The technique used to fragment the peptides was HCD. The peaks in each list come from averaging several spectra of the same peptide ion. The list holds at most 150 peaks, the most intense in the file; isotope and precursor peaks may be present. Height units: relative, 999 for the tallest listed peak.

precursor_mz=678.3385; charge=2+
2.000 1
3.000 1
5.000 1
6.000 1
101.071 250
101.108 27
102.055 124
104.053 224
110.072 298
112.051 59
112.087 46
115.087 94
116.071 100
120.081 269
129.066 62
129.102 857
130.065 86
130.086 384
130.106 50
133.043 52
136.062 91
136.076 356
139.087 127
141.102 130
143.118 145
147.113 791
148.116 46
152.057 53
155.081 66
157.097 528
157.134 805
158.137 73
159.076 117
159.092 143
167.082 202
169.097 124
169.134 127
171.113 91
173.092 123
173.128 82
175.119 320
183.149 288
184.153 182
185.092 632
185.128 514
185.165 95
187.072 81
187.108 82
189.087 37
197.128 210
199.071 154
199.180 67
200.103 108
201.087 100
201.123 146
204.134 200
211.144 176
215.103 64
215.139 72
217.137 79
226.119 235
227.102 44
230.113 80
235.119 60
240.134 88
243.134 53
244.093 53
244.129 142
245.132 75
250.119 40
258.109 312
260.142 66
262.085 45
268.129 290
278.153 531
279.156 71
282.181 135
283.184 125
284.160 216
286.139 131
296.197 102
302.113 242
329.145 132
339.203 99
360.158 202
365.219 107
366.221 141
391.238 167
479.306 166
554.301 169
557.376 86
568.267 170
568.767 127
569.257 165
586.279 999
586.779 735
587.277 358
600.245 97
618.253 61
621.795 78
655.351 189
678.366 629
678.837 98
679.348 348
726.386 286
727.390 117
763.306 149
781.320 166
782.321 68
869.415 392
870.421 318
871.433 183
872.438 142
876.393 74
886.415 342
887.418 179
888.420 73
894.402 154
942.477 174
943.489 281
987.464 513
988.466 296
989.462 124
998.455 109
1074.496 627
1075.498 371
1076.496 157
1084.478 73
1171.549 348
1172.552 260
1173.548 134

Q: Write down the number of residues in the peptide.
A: It contains 12 residues.

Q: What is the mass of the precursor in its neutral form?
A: It is 1354.662 Da, since (m/z − 1.00728) × 2 gives that value.

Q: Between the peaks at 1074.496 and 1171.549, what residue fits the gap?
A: The gap is 97.053, which matches proline (P), residue mass 97.053.

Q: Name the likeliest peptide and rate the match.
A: IAPSTC[+57.0215]ATYIMK (0.99)

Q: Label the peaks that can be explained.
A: y10++ (586.279) | y1-H2O (129.102) | a2 (157.134) | y1 (147.113) | y10++ isotope (586.779) | y9 (1074.496) | y2 (278.153) | b2 (185.128) | y8 (987.464) | y1-NH3 (130.086) | y9 isotope (1075.498) | y10++ 2nd isotope (587.277) | Imm-Y (136.076) | y10 (1171.549) | y7 (886.415) | y8 isotope (988.466) | internal PST-H2O (268.129) | y6 (726.386) | y10 isotope (1172.552) | Imm-M (104.053) | y5 (655.351) | y7 isotope (887.418) | y4 (554.301) | y3 (391.238) | y9 2nd isotope (1076.496) | b3 (282.181) | y10 2nd isotope (1173.548) | internal PST (286.139) | y8 2nd isotope (989.462) | y6 isotope (727.390) | y11++ (621.795) | a2 isotope (158.137) | y7 2nd isotope (888.420) | y2 isotope (279.156) | y2-H2O (260.142) | internal PSTC[+57.0215]AT (618.253) | Imm-C(cam) (133.043) | y1-H2O isotope (130.106) | y1 isotope (148.116) | Imm-K (101.108)